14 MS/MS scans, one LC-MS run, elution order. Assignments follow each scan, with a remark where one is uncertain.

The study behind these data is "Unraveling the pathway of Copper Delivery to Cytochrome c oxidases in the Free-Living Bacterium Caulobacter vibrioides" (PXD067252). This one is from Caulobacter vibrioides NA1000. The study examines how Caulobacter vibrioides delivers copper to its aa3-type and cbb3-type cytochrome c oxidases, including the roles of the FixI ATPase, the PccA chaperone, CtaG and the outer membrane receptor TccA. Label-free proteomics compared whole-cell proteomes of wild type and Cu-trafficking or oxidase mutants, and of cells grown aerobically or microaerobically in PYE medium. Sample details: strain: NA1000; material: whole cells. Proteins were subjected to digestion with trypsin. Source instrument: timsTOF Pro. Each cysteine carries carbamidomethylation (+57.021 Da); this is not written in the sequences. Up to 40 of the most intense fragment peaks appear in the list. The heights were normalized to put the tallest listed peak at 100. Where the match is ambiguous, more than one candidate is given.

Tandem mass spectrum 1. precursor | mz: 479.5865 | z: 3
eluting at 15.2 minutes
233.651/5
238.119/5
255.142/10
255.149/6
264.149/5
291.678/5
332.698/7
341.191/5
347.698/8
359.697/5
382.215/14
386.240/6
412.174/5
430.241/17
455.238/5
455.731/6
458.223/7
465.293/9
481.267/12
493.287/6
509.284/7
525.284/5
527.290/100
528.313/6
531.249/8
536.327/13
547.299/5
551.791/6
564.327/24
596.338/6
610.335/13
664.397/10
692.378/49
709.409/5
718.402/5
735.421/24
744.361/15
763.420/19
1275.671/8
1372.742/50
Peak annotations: {"430.241": "y4", "527.290": "y5", "264.149": "y5++", "493.287": "b5", "564.327": "b6", "692.378": "b7", "763.420": "b8", "382.215": "b8++", "455.731": "b9++", "255.142": "y2-NH3", "509.284": "y5-H2O", "547.299": "b6-NH3", "465.293": "a5", "536.327": "a6", "735.421": "a8"}
Interpretation: PARPAAQAM[Oxidation]PSAPR
Probability correct: 0.90
PTMs: oxidation on M9; Molecular formula: C60H101N21O18S; Error: +1.6 ppm; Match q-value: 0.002

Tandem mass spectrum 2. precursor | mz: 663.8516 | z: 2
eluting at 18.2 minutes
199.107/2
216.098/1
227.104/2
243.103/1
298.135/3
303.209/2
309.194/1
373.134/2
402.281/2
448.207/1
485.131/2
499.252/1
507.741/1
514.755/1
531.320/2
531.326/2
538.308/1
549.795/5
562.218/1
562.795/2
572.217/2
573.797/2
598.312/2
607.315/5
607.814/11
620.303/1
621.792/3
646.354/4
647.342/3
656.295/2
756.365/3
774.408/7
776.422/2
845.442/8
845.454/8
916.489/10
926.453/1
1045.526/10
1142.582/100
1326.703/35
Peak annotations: {"303.209": "y2", "402.281": "y3", "531.326": "y4", "646.354": "y5", "774.408": "y6", "845.442": "y7", "916.489": "y8", "1045.526": "y9", "1142.582": "y10", "607.315": "y11++", "514.755": "y9-NH3++", "562.795": "y10-H2O++", "598.312": "y11-H2O++", "1326.703": "precursor", "199.107": "internal-PE-CO", "227.104": "internal-PE", "373.134": "internal-QDE"}
Interpretation: LAPEAAQDEVRK
Probability correct: 0.99
PTMs: none; Molecular formula: C56H95N17O20; Error: -4.0 ppm; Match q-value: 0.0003

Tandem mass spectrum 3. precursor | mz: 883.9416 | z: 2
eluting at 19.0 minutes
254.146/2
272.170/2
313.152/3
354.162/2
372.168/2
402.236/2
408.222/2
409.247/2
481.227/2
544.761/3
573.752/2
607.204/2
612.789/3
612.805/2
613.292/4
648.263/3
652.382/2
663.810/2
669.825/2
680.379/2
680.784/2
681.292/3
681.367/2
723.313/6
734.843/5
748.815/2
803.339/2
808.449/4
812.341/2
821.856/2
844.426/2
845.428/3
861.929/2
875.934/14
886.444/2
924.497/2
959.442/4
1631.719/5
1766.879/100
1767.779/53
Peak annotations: {"272.170": "y2", "844.426": "y8", "959.442": "y9", "612.789": "y11++", "680.379": "b7", "1766.879": "precursor", "613.292": "y11++ isotope"}
Interpretation: GTAVTLHQN[Deamidated]GQNTTAPR
Probability correct: 0.55
Runners-up: something else (confidence 0.45)

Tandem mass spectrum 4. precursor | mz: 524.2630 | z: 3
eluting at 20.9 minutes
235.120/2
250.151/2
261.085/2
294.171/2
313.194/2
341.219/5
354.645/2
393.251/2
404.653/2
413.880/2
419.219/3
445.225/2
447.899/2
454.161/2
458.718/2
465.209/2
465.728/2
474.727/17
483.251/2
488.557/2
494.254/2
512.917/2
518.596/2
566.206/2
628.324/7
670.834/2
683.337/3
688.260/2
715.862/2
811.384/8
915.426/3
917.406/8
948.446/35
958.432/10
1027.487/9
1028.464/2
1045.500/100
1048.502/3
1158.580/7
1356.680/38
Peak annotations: {"341.219": "y3", "811.384": "y7", "948.446": "y8", "474.727": "y8++", "1045.500": "y9", "1158.580": "y10", "628.324": "y11++", "419.219": "y11+++", "1356.680": "y12", "1028.464": "y9-NH3", "518.596": "precursor-NH3+++", "235.120": "internal-PH"}
Interpretation: DVTPIPHN[Ammonia-loss]GCRPPK
Probability correct: 0.70
Runners-up: something else (confidence 0.30)

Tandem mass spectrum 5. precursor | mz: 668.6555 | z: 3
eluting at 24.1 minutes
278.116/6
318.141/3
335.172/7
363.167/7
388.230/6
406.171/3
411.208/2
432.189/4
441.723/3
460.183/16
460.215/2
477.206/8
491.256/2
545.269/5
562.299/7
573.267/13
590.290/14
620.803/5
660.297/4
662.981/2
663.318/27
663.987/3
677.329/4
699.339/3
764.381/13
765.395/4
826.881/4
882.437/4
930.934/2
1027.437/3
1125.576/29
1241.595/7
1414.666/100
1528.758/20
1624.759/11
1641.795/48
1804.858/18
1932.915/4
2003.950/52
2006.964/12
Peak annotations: {"388.230": "y4", "882.437": "y9", "441.723": "y9++", "1125.576": "y11", "620.803": "y12++", "1414.666": "y14", "764.381": "y15++", "1641.795": "y16", "1804.858": "y17", "1932.915": "y19", "363.167": "b4", "477.206": "b5", "590.290": "b6", "677.329": "b7", "1624.759": "y16-NH3", "460.183": "b5-NH3", "573.267": "b6-NH3", "660.297": "b7-NH3", "335.172": "a4", "562.299": "a6", "662.981": "precursor-NH3+++", "2003.950": "precursor", "278.116": "internal-YN", "406.171": "internal-GAYN"}
Interpretation: AGAYNLSSDSRPPNAN[Deamidated]GVGR
Probability correct: 0.90
Runners-up: AGAYNLSSDSRPPN[Deamidated]ANGVGR (confidence 0.05)
The peaks do not settle the modification site.
PTMs: deamidation on N16; Molecular formula: C82H130N28O31; Error: -0.5 ppm

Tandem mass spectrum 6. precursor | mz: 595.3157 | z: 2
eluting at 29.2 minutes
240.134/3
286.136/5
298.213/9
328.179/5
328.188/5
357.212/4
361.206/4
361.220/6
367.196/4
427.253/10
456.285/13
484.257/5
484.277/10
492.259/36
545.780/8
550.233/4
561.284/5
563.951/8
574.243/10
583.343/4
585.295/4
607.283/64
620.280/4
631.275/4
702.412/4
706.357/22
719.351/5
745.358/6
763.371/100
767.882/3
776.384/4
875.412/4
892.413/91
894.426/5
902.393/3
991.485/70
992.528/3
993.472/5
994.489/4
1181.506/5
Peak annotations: {"361.220": "y3", "492.259": "y4", "607.283": "y5", "706.357": "y6", "763.371": "y7", "892.413": "y8", "991.485": "y9", "545.780": "y10++", "298.213": "b3", "427.253": "b4", "484.277": "b5", "583.343": "b6", "745.358": "y7-H2O", "328.188": "internal-VVE"}
Interpretation: VVVEGVN[Deamidated]MVSR
Probability correct: 0.99
PTMs: deamidation on N7; Molecular formula: C50H88N14O17S; Error: -0.3 ppm; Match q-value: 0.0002

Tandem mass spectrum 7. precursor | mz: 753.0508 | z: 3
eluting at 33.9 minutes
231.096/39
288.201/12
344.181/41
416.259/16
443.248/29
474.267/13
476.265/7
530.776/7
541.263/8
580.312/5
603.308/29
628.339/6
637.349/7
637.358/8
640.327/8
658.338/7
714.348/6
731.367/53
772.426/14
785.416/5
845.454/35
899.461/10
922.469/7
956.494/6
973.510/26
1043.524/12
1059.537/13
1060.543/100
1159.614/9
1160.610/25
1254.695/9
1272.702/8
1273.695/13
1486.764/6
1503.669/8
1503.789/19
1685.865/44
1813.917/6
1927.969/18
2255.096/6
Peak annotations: {"785.416": "y9", "922.469": "y10", "1685.865": "y17", "1927.969": "y19"}
Interpretation: ATGVNQPYAVYVAHVDAGGPAAK isolated at M+1
Probability correct: 0.60
Runners-up: something else (confidence 0.40)

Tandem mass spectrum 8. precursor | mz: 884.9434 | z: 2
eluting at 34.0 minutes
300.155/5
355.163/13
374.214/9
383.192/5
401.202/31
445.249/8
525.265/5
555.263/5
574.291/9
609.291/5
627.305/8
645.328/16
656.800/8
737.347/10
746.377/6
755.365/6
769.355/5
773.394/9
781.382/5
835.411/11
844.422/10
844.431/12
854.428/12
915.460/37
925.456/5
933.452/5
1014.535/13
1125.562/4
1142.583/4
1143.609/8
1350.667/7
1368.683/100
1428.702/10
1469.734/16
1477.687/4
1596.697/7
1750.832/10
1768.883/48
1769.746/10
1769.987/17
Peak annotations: {"374.214": "y3", "445.249": "y4", "574.291": "y5", "645.328": "y6", "773.394": "y7", "844.431": "y8", "915.460": "y9", "1014.535": "y10", "1142.583": "y11", "1368.683": "y13", "1469.734": "y14", "300.155": "b3", "401.202": "b4", "627.305": "b6", "755.365": "b7", "854.428": "b8", "925.456": "b9", "1125.562": "y11-NH3", "1350.667": "y13-H2O", "383.192": "b4-H2O", "609.291": "b6-H2O", "737.347": "b7-H2O", "1768.883": "precursor", "355.163": "internal-PEQ", "525.265": "internal-PEQVA"}
Interpretation: ADLTPEQVAAQAEAAQR
Probability correct: 0.99
PTMs: none; Molecular formula: C73H121N23O28; Error: -1.6 ppm; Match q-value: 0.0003

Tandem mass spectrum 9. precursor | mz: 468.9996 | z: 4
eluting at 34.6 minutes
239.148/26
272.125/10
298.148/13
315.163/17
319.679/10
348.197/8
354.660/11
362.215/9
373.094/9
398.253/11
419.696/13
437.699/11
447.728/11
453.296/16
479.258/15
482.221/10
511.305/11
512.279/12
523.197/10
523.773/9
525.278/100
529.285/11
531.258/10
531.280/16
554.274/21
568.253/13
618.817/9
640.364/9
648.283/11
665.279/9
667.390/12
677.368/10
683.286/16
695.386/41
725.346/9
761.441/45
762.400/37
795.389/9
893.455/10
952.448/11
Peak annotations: {"512.279": "y4", "893.455": "y7", "525.278": "b5", "319.679": "b6++", "695.386": "b7", "348.197": "b7++", "531.258": "y9-H2O++", "239.148": "b2-NH3", "677.368": "b7-H2O", "667.390": "a7", "272.125": "internal-GVD", "479.258": "internal-HIN[Deamidated]L"}
Interpretation: VRPGDLGVDAMHIN[Deamidated]LHK
Probability correct: 0.25
Runners-up: VRPGDLGVDAMHINLHK isolated at M+1 (confidence 0.15); something else (confidence 0.60)
Deamidation and a 13C precursor both add about 1 Da.

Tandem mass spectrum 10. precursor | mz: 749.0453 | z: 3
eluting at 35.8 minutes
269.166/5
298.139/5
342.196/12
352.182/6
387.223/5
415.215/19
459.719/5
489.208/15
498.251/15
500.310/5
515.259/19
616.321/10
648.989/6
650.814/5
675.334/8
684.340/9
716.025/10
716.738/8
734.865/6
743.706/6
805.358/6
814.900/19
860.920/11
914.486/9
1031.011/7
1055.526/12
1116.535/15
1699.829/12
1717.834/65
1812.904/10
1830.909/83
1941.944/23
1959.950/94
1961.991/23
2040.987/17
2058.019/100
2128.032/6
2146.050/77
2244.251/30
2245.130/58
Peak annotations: {"616.321": "y5", "914.486": "y8", "515.259": "y9++", "1116.535": "y10", "1717.834": "y15", "1830.909": "y16", "1959.950": "y17", "2146.050": "y19", "716.025": "y19+++", "415.215": "b4", "675.334": "y12-NH3++", "1699.829": "y15-H2O", "1812.904": "y16-H2O", "1941.944": "y17-H2O", "2040.987": "y18-H2O", "2128.032": "y19-H2O", "387.223": "a4", "2245.130": "precursor", "489.208": "internal-SYTH"}
Interpretation: VSVELSYTHLSN[Deamidated]GQIFHQGK
Probability correct: 0.85
Runners-up: something else (confidence 0.15)
PTMs: deamidation on N12; Molecular formula: C100H153N27O32; Error: -1.5 ppm; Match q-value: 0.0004

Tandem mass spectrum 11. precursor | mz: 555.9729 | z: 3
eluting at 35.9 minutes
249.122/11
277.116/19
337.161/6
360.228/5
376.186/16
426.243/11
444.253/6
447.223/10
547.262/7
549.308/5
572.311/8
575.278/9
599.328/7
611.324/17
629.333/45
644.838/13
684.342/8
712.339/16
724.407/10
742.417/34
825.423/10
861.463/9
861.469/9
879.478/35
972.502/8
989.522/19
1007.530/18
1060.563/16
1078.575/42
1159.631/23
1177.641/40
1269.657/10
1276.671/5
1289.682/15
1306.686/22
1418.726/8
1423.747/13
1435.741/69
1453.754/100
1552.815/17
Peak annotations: {"444.253": "y4", "572.311": "y5", "629.333": "y6", "742.417": "y7", "879.478": "y8", "1007.530": "y9", "1078.575": "y10", "1177.641": "y11", "1306.686": "y12", "1453.754": "y13", "1552.815": "y14", "360.228": "b3", "426.243": "y4-H2O", "611.324": "y6-H2O", "724.407": "y7-H2O", "861.469": "y8-H2O", "989.522": "y9-H2O", "1060.563": "y10-H2O", "1159.631": "y11-H2O", "644.838": "y12-H2O++", "1435.741": "y13-H2O", "249.122": "internal-FE-CO", "277.116": "internal-FE", "337.161": "internal-AQH", "376.186": "internal-VFE", "447.223": "internal-FEVA"}
Interpretation: LVFEVAQHLGQST[Dehydrated]VR
Probability correct: 0.50
Runners-up: LVFEVAQHLGQS[Dehydrated]TVR (confidence 0.35)
The peaks do not settle the modification site.

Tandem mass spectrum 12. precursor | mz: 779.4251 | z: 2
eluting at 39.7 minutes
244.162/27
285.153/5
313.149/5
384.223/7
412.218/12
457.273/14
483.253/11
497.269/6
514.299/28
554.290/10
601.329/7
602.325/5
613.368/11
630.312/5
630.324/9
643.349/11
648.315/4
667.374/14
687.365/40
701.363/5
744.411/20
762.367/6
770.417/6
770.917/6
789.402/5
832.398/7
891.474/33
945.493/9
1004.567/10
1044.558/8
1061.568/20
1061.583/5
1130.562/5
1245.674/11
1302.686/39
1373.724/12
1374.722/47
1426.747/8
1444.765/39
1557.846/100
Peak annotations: {"244.162": "y2", "457.273": "y5", "514.299": "y6", "613.368": "y7", "744.411": "y8", "891.474": "y9", "1004.567": "y10", "1061.583": "y11", "1245.674": "y13", "1302.686": "y14", "1373.724": "y15", "687.365": "y15++", "1444.765": "y16", "497.269": "b6", "554.290": "b7", "667.374": "b8", "945.493": "b10", "1044.558": "b11", "1426.747": "y16-H2O", "770.417": "precursor-H2O++", "770.917": "precursor-NH3++", "1557.846": "precursor", "313.149": "internal-AGT[Dehydrated]T"}
Interpretation: IAAGT[Dehydrated]TGLFMVGGGVPK
Probability correct: 0.45
Runners-up: IAAGTT[Dehydrated]GLFMVGGGVPK (confidence 0.45)
The peaks do not settle the modification site.

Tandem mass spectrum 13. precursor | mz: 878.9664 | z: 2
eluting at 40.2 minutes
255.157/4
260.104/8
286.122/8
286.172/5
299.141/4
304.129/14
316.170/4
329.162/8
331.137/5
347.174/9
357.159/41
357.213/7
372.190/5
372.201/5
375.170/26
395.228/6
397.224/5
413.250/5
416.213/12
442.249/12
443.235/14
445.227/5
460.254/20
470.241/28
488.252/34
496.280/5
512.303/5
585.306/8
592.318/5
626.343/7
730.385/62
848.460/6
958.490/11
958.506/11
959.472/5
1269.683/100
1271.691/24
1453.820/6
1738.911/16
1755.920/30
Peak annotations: {"395.228": "y3", "496.280": "y4", "730.385": "y6", "958.506": "y8", "1269.683": "y11", "1453.820": "y13", "304.129": "b3", "375.170": "b4", "488.252": "b5", "585.306": "b6", "626.343": "y11-H2O++", "286.122": "b3-H2O", "357.159": "b4-H2O", "470.241": "b5-H2O", "347.174": "a4", "357.213": "internal-ATAL"}
Interpretation: MATALPTIDIPHTTFK
Probability correct: 0.99
PTMs: none; Molecular formula: C80H129N19O23S; Error: -2.7 ppm; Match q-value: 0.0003

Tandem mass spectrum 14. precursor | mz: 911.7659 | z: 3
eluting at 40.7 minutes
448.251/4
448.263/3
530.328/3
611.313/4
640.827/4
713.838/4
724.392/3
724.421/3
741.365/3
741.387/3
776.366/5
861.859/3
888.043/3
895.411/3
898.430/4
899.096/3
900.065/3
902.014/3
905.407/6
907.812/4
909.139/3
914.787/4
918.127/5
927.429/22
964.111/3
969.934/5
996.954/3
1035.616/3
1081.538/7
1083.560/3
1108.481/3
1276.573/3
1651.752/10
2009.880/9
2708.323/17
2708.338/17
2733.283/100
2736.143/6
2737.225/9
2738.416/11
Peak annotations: {"448.263": "y4", "611.313": "y5", "724.392": "y6", "713.838": "y12++", "1651.752": "y14", "996.954": "y17++", "741.387": "b7", "776.366": "b14++", "905.407": "b16++", "969.934": "b17++", "2009.880": "b18", "2733.283": "precursor"}
Interpretation: AEKDPSILNNPQN[Deamidated]EEEEALYAVMK
Probability correct: 0.40
Runners-up: AEKDPSILNNPQ[Deamidated]NEEEEALYAVMK (confidence 0.40); AEKDPSILN[Deamidated]NPQNEEEEALYAVMK (confidence 0.05); something else (confidence 0.15)
The peaks do not settle the modification site.